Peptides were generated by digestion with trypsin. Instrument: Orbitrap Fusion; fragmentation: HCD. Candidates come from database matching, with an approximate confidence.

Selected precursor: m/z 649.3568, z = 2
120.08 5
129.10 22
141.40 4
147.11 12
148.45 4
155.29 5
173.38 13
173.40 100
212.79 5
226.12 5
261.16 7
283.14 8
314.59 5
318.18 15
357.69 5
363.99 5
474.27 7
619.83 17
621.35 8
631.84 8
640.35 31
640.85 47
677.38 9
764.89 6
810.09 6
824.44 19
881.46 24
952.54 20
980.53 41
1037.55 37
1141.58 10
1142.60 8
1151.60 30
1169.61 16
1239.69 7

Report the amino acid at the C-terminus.
Residue: lysine (K).

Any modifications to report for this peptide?
No, there is none to report.

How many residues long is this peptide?
11 residues in total.

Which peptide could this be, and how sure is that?
1) RPLYFFGVGNK | 0.99

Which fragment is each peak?
y1 147.11; y2 261.16; y3 318.18; y5 474.27; b5 677.38; b6 824.44; b7 881.46; b8 980.53; b9 1037.55; b10 1151.60; y1-H2O 129.10; a8 952.54; parent-H2O^2 640.35; parent-NH3^2 640.85; imm(F) 120.08

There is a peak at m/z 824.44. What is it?
m/z 824.44 is b6: the first 6 residues (RPLYFF), charge 1+.